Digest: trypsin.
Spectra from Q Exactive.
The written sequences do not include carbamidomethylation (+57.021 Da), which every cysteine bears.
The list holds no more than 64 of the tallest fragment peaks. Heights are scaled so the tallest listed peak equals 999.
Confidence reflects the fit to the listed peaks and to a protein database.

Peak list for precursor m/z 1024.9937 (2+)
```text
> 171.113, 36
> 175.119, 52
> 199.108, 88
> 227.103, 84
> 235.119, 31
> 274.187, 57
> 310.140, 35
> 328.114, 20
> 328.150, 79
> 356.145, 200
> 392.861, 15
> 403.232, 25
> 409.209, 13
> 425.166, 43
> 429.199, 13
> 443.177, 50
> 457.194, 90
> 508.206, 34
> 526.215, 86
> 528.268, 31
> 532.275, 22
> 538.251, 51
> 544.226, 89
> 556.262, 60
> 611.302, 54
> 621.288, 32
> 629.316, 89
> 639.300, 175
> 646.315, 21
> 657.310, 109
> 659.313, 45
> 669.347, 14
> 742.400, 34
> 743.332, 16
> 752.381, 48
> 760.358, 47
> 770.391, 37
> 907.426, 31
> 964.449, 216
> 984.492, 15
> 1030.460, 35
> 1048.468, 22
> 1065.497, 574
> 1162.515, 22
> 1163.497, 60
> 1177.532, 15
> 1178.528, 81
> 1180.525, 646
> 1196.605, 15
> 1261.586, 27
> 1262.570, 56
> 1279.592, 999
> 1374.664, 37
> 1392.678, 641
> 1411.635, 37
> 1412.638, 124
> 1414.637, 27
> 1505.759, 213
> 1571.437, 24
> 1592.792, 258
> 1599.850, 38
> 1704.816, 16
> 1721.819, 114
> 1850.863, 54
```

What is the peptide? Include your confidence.
TPEESLIVDTGFNNEEVR - 0.99

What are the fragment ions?
y11 = 1279.592, y10 = 1180.525, y12 = 1392.678, y9 = 1065.497, y14 = 1592.792, y8 = 964.449, y13 = 1505.759, PEE internal = 356.145, b6-H2O = 639.300, b6 = 657.310, b4 = 457.194, a6 = 629.316, b5 = 544.226, b2 = 199.108, b5-H2O = 526.215, PE internal = 227.103, b3 = 328.150, y10-NH3 = 1163.497, PEESL internal = 556.262, y2 = 274.187, y11-NH3 = 1262.570, y16 = 1850.863, y1 = 175.119, PEES internal = 443.177, b7-H2O = 752.381, y6 = 760.358, y12-H2O = 1374.664, b7 = 770.391, a2 = 171.113, b3-H2O = 310.140, a7 = 742.400, y7 = 907.426, y11-H2O = 1261.586, y3 = 403.232, y10-H2O = 1162.515, y9-NH3 = 1048.468, y4 = 532.275, y5 = 646.315, y6-NH3 = 743.332, y15-NH3 = 1704.816, b9 = 984.492, PEESLI internal = 669.347, a4 = 429.199
Likely co-fragmented peptide: KTPGIGSVLLTESMQDPHFQQDSYAYR [z=3] - y5 = 659.313, y8 = 1030.460, y9 = 1177.532, y11 = 1411.635